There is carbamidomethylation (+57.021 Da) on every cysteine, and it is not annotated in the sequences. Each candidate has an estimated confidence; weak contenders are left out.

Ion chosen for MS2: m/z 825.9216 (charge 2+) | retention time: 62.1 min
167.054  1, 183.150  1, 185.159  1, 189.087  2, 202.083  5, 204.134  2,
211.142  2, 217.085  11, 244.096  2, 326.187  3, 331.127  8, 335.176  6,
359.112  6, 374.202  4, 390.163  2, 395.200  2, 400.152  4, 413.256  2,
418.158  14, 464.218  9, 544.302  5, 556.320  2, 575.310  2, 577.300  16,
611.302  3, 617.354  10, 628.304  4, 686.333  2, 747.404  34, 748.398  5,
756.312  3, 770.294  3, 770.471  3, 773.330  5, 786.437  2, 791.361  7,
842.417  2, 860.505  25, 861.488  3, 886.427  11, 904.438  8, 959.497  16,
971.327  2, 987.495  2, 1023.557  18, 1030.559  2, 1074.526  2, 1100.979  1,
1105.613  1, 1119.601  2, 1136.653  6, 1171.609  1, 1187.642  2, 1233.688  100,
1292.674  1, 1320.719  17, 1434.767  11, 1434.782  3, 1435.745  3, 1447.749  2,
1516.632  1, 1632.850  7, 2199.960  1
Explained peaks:
y(2): 204.134
y(3): 335.176
y(4): 464.218
y(5): 577.300
y(7): 747.404
y(7)++: 374.202
y(8): 860.505
y(9): 1023.557
y(10): 1136.653
y(11): 1233.688
y(11)++: 617.354
y(12): 1320.719
y(13): 1434.767
b(2): 217.085
b(3): 331.127
b(4): 418.158
b(6): 628.304
b(7): 791.361
b(8): 904.438
b(10): 1074.526
b(11): 1187.642
y(10)-NH3: 1119.601
b(4)-H2O: 400.152
b(8)-H2O: 886.427
a(2): 189.087
a(4): 390.163
NS internal: 202.083
EN internal: 244.096
Best hit: SENSPLYIGILEMGK (near certain, 99%)
Modified residues: none | Calculated monoisotopic mass: 1649.8335 Da | Mass error: -2.9 ppm | Backbone bonds with an ion: 11 of 14 | Neutral mass: 1649.829 Da | Order not shown by the fragments: S1-E2, G9-I10, G14-K15

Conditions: The peptides result from digestion with trypsin.